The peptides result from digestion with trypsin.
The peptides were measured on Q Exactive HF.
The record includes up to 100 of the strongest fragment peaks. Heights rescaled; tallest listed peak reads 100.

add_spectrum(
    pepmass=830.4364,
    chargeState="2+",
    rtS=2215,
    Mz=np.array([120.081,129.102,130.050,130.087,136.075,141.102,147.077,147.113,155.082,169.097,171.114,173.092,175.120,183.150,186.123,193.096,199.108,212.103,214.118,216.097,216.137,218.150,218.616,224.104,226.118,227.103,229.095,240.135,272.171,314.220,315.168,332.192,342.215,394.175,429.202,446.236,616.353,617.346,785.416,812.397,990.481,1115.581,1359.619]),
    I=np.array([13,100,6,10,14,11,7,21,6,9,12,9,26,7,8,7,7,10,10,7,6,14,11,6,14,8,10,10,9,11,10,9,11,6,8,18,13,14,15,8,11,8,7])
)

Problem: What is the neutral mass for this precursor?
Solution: Mass (neutral) 1658.858 Da, computed as (m/z − 1.00728) × 2.

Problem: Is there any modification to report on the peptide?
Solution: No, there is none to report.

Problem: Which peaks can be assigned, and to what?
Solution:
ion	m/z
y1	147.113
y2	218.150
y3	332.192
y4	446.236
y6	616.353
y10	990.481
b2	186.123
b4	342.215
b9	785.416
b13	1115.581
y1-H2O	129.102
y1-NH3	130.087
y3-NH3	315.168
y4-NH3	429.202
b2-NH3	169.097
b3-NH3	226.118
a4	314.220
internal GGV	214.118
internal SGA	216.097

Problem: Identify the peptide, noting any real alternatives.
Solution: KGGVSGALDTASAVNNAK - firm

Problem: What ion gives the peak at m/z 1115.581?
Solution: The identity of the m/z 1115.581 peak is b13: the first 13 residues (KGGVSGALDTASA), charge 1+.

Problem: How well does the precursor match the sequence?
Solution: The calculated m/z comes out at 830.4367, for an error of -0.3 ppm.

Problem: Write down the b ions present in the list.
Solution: b2, b4, b9 and b13.